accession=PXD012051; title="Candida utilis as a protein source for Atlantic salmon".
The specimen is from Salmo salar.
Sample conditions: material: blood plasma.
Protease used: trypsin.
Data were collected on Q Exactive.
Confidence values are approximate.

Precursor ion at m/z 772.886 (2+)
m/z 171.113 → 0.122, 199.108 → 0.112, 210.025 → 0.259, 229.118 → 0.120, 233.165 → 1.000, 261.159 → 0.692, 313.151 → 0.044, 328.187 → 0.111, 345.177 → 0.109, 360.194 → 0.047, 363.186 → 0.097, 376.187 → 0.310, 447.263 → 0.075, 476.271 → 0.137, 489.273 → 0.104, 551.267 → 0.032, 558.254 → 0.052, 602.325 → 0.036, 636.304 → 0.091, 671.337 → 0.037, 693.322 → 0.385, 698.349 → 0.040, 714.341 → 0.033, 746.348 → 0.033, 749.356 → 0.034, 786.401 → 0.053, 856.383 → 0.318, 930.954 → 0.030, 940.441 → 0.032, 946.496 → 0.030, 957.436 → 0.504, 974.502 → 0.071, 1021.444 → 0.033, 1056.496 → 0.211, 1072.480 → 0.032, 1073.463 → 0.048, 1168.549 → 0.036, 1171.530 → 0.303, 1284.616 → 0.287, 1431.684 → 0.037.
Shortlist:
#1 IFLDVTYGC(+57.02)LESK, probability 0.99
Modifications: carbamidomethylation on C9; Calculated mass: 1543.7592 Da; Intensity explained: 78%; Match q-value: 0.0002; Termini: one end was not made by the enzyme
Peak annotations: 233.165 is a2, 261.159 is b2, 957.436 is y8, 693.322 is y6, 856.383 is y7, 376.187 is internal FLD, 1171.530 is y10, 1284.616 is y11, 1056.496 is y9, 476.271 is y4, 229.118 is internal LD, 328.187 is internal LDV, 345.177 is y3-H2O, 489.273 is b4, 363.186 is y3, 636.304 is y5, 1431.684 is y12